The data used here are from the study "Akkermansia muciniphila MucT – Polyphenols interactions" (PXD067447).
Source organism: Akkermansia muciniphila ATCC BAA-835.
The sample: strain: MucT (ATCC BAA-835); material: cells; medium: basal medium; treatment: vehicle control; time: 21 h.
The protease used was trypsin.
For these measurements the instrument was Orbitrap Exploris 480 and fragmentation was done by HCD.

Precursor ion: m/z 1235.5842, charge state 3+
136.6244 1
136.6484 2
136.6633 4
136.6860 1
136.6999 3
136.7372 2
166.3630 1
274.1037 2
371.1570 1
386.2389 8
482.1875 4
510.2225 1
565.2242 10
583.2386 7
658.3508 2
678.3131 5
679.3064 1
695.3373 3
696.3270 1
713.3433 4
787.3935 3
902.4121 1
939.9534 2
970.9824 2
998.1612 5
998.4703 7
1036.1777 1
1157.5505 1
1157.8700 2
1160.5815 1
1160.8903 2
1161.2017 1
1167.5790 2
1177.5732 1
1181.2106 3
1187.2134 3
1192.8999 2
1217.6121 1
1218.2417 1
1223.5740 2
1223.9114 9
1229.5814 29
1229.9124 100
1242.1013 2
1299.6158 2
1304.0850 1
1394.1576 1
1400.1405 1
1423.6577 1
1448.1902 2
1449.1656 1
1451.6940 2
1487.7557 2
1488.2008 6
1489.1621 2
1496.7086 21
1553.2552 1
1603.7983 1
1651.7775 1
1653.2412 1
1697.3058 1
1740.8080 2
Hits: {"QPSGETLPPAEDETRFAPKENGGEHKDENSAPAAK": "90%"}
Mods: none | Chemical formula: C156H242N46O59 | Theoretical neutral mass: 3703.7350 Da | Precursor mass error: -1.1 ppm | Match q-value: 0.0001 | Protein match: Uncharacterized protein (Amuc_1485, B2UL34) | Protein's organism: Akkermansia muciniphila | Order taken from the database: P2-E5, P9-E11, T14-A17, P18-E24, H25-K26, N29-A31, P32-K35
Annotated peaks:
1229.91: precursor-17^3
1229.58: precursor-18^3
1496.71: y28^2
386.24: y4
583.24: b6-17
1488.20: y28-17^2
482.19: b5-17
713.34: b7
787.39: y8
695.34: b7-18
1192.90: y34^3
939.95: y18^2
1242.10: y23^2
1448.19: y27^2
274.10: int(SGE)
1167.58: y11
1299.62: y24^2
658.35: y7
696.33: b7-17
1651.78: b31-17^2
1553.26: y29^2
902.41: y9
510.22: int(PPAED)
1603.80: y30^2
371.16: int(PSGE)
1177.57: y22^2